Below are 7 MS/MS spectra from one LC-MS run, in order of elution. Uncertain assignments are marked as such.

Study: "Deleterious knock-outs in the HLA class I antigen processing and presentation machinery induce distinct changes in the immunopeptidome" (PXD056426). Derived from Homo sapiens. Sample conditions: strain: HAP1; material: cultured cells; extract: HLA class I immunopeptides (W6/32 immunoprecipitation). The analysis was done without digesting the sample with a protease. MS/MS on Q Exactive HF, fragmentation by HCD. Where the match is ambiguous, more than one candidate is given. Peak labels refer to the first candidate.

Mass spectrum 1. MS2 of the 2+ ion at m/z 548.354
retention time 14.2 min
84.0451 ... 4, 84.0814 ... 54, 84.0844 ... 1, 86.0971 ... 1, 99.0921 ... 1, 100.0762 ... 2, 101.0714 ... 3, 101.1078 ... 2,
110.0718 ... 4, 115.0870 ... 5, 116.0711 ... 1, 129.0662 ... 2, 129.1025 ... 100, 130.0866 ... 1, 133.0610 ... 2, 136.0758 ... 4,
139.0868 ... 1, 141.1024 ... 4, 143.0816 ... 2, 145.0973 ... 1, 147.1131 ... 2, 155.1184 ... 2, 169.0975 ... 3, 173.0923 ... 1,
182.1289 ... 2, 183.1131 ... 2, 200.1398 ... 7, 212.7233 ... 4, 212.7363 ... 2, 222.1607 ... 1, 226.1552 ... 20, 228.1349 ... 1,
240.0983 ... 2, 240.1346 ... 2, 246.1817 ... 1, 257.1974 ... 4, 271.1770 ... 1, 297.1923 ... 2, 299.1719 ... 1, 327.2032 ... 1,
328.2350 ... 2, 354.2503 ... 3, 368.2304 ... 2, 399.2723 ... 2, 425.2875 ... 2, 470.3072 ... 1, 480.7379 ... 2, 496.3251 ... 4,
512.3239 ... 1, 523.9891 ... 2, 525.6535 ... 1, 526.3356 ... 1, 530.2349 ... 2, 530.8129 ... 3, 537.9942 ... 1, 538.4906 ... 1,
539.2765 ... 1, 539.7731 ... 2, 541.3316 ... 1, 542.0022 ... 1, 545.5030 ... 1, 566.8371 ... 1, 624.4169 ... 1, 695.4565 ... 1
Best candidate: not identified

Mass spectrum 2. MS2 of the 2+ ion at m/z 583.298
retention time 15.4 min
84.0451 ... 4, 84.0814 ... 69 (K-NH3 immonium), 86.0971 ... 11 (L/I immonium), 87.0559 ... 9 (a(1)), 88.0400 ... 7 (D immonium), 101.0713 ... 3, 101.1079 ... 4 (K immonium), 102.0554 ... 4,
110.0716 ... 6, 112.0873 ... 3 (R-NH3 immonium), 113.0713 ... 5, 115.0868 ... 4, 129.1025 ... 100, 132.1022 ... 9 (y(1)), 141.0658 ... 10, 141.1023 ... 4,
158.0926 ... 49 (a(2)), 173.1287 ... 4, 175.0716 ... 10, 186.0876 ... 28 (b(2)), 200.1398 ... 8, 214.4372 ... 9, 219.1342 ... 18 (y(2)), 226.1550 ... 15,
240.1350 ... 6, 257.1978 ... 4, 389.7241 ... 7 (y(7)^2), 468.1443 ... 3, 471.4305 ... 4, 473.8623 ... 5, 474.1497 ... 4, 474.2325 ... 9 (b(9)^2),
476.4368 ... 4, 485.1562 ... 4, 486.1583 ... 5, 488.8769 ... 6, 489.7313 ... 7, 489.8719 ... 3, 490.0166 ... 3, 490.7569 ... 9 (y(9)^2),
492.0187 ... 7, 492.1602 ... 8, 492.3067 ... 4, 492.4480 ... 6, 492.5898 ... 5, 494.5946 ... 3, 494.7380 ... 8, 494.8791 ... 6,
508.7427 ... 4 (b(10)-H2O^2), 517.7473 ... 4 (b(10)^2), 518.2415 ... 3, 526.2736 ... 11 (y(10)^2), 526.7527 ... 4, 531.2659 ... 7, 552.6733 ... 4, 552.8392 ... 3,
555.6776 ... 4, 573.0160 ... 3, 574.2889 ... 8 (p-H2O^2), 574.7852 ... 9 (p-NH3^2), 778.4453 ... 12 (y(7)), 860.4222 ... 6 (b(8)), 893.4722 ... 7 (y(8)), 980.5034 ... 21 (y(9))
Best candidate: NASDTRSKSSL
Estimated probability: 98%
Lower-ranked matches: -

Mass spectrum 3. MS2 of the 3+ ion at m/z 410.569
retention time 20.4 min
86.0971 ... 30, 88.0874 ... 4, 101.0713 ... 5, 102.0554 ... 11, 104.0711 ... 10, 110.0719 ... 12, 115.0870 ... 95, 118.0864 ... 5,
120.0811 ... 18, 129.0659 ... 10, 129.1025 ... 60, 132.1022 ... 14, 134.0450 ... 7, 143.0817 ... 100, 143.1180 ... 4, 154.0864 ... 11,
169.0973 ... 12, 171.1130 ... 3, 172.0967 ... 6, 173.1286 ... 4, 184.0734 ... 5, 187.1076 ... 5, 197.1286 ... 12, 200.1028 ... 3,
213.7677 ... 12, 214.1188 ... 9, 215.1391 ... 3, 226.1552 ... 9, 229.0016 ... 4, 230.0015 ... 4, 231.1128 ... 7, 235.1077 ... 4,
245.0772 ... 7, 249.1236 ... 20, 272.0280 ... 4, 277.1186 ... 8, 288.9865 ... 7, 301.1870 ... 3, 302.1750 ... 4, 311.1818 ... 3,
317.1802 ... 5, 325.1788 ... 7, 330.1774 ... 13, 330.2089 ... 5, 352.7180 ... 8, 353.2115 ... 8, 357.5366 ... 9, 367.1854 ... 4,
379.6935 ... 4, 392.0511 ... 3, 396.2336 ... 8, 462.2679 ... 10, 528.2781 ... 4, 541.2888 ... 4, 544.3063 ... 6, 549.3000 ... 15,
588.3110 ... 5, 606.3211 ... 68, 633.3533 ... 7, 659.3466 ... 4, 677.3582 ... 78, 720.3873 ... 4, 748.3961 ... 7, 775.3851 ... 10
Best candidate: unidentified

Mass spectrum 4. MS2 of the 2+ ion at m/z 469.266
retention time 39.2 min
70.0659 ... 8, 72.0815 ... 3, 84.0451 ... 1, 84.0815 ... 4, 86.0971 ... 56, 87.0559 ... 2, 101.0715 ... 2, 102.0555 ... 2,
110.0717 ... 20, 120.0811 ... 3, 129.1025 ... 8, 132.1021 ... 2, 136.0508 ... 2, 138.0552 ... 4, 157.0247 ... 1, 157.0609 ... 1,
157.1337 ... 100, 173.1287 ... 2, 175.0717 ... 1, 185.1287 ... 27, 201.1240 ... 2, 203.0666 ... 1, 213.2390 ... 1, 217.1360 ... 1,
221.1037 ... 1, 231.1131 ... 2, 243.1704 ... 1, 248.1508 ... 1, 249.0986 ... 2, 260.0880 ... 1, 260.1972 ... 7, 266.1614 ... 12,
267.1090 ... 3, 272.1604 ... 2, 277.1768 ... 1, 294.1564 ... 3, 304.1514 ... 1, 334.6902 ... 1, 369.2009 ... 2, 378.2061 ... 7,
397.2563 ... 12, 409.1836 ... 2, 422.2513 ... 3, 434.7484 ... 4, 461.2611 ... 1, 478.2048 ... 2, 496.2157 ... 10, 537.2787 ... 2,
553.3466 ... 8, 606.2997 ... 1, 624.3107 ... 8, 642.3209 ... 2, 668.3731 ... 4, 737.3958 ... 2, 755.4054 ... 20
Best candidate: unidentified

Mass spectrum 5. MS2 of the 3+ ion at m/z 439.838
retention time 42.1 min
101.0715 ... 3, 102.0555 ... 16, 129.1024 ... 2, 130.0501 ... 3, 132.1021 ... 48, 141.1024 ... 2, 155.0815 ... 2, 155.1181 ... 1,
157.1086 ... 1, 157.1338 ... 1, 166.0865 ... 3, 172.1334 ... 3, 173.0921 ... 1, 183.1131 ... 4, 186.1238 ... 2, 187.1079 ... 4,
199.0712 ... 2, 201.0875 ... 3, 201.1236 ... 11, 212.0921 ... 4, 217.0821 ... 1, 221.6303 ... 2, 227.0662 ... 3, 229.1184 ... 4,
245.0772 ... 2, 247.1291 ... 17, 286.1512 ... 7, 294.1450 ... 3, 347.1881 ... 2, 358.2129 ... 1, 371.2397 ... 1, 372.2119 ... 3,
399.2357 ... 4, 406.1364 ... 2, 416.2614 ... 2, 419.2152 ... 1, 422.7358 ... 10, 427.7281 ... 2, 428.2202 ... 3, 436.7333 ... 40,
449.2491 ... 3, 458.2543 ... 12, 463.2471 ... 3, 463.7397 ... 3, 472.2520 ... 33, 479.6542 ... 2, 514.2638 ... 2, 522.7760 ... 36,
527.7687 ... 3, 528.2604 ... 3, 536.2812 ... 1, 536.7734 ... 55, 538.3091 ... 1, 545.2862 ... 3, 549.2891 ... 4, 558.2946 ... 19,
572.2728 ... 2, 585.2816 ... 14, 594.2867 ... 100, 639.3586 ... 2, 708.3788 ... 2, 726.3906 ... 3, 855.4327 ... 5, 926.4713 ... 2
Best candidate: none found

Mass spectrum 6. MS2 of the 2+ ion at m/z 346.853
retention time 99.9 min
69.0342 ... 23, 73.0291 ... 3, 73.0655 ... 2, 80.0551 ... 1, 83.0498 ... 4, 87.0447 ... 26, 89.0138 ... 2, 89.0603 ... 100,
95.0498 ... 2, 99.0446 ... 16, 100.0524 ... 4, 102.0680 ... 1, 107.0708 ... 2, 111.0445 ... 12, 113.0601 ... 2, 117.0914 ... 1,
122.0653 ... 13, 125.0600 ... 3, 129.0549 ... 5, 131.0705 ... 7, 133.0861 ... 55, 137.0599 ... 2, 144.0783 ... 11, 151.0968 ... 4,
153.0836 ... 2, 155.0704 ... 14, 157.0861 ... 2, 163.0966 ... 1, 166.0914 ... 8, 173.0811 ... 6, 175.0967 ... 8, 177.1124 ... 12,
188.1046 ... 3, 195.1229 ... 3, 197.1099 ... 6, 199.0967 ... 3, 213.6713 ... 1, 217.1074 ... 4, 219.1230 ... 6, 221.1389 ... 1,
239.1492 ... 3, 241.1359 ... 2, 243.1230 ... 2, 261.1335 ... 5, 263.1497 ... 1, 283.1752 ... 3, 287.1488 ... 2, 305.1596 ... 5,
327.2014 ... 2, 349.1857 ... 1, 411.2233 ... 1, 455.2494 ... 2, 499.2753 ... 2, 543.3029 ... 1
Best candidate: unassigned

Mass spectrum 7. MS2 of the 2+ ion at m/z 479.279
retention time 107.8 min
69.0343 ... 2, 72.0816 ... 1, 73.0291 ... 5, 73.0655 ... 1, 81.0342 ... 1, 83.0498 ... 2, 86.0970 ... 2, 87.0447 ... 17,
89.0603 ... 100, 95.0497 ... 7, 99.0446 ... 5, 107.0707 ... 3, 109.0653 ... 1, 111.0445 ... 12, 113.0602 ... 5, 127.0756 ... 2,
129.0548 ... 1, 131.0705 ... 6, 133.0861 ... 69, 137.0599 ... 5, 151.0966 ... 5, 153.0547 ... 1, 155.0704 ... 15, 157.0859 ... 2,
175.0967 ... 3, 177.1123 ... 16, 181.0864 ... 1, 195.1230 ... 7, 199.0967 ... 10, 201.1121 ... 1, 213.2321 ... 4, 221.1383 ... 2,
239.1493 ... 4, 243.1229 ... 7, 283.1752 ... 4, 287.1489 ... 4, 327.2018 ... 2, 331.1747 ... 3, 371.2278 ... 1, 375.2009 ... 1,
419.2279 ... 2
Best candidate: unknown